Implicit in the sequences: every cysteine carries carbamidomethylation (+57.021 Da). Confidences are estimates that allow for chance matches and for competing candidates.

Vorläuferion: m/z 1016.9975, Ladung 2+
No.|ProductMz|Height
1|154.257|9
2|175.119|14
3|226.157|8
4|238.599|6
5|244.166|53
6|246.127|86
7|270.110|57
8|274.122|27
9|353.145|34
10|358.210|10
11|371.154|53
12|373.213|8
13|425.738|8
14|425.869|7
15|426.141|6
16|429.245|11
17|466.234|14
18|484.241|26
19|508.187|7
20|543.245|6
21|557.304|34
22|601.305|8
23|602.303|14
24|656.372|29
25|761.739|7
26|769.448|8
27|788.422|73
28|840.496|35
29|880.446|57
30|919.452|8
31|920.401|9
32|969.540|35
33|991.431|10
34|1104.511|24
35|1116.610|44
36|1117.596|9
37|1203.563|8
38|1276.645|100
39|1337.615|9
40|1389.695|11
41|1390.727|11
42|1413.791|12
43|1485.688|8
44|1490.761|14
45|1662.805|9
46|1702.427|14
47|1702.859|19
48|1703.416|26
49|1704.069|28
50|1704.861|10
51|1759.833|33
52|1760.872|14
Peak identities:
244.166	y2 +PK
358.210	y3 +N
429.245	y4 +A
557.304	y5 +Q
656.372	y6 +V
769.448	y7 +L
840.496	y8 +A
969.540	y9 +E
1116.610	y10 +F
1276.645	y11 +C
1389.695	y12 +I
1490.761	y13 +T
1662.805	y15 +GD
1759.833	y16 +P
880.446	y16++
274.122	b2 +CL
226.157	y2-H2O
246.127	a2
270.110	internal PGD
371.154	internal PGDT
484.241	internal PGDTI
508.187	internal CFEA
Rank 1: CLPGDTICFEALVQANPK
Match confidence: firm, 99%
Chemical formula: C88H141N23O28S2; Calculated monoisotopic mass: 2031.9758 Da; Error: +2.3 ppm; Share of listed intensity explained: 63%; Backbone bonds with an ion: 14 of 17; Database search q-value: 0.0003; Protein: Protein Obscurin (Obsc, A8DYP0); Location: 2028-2045; Observed mass: 2031.980 Da; Order taken from the database: C1-L2, G4-D5, P17-K18

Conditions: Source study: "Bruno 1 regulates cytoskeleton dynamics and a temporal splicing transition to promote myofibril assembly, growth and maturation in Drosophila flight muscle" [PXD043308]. Organism of origin: Drosophila melanogaster. Recorded for this sample: material: flight muscle. The digesting enzyme was trypsin. Instrument used: Q Exactive HF. Fragmentation used: HCD.